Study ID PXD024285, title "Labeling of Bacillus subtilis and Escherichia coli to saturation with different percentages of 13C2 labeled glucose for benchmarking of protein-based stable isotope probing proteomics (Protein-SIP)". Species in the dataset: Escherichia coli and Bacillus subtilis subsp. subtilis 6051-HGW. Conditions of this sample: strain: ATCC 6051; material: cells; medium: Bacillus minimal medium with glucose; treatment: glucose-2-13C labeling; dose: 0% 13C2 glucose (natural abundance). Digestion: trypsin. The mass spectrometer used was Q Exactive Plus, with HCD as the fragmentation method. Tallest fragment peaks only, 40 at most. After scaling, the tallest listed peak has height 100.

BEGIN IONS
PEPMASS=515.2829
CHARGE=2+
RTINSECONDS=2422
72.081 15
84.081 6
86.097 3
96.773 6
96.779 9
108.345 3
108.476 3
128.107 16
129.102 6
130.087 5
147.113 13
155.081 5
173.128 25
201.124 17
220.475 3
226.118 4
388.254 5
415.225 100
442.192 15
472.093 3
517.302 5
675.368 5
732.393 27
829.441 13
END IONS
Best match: VTPGATDIQK (99%)
Mods: none
Explained intensity: 85%
Bond coverage: 5 of 9
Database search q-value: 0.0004
Source protein: Cell wall-associated protease (wprA, P54423)
Residues: 62-71
Taxon: Bacillus subtilis
Observed mass: 1028.551 Da
Stretches of unproven order: V1-T2, A5-D7, I8-Q9
Annotation: 415.225 = y8 2+; 732.393 = y7; 173.128 = a2; 201.124 = b2; 442.192 = PGATD internal; 72.081 = imm(V); 147.113 = y1; 829.441 = y8; 84.081 = imm(K-NH3); 129.102 = y1-H2O; 155.081 = PG internal; 675.368 = y6; 388.254 = y3; 130.087 = y1-NH3; 226.118 = PGA internal; 86.097 = imm(L/I)